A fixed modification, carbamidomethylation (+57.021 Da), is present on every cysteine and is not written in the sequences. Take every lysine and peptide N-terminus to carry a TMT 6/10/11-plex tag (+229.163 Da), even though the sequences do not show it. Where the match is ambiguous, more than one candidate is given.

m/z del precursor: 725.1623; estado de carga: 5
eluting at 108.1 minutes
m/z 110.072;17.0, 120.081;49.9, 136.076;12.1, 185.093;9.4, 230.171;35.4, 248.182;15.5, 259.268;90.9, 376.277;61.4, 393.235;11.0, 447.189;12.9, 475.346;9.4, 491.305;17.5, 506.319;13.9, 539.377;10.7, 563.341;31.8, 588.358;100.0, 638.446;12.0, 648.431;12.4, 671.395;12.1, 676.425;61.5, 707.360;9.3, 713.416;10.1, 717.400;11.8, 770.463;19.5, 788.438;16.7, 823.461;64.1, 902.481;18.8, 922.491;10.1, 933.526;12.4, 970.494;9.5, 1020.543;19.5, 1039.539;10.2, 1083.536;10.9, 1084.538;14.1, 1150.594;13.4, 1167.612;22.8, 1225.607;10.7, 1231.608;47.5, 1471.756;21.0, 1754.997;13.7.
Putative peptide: YIGIM[+15.9949]M[+15.9949]NFFGVPSFDGIFVEGHNAEPDK
Certainty: very strong, 99%
Competing matches: none
Mods: oxidation on M5 and oxidation on M6 | Chemical formula: C161[13C]8H247N35[15N]2O47S2 | Error: +0.7 ppm | Share of listed intensity explained: 72% | Bond coverage: 16 of 27 | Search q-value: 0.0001 | Protein's organism: Bacillus subtilis | Order not fixed by the main ion series: F9-V19, E20-G21
What each peak is: imm(H) at 110.07 | imm(F) at 120.08 | imm(Y) at 136.08 | int. PS at 185.09 | tag ion at 230.17 | y1+ at 376.28 | b1+ at 393.24 | int. PSFD at 447.19 | y2+ at 491.31 | b2+ at 506.32 | b3+ at 563.34 | y3+ at 588.36 | a4+ at 648.43 | b4+ at 676.43 | y4+ at 717.40 | y5+ at 788.44 | b5+ at 823.46 | y6+ at 902.48 | b6+ at 970.49 | b7-CH4SO+ at 1020.54 | y7+ at 1039.54 | b7+ at 1084.54 | b8-CH4SO+ at 1167.61 | y9+ at 1225.61 | b8+ at 1231.61

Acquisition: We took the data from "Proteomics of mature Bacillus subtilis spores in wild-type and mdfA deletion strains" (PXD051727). The sample was obtained from Bacillus subtilis PY79. Digestion protease: trypsin. Measurements were performed with Orbitrap Fusion as the instrument.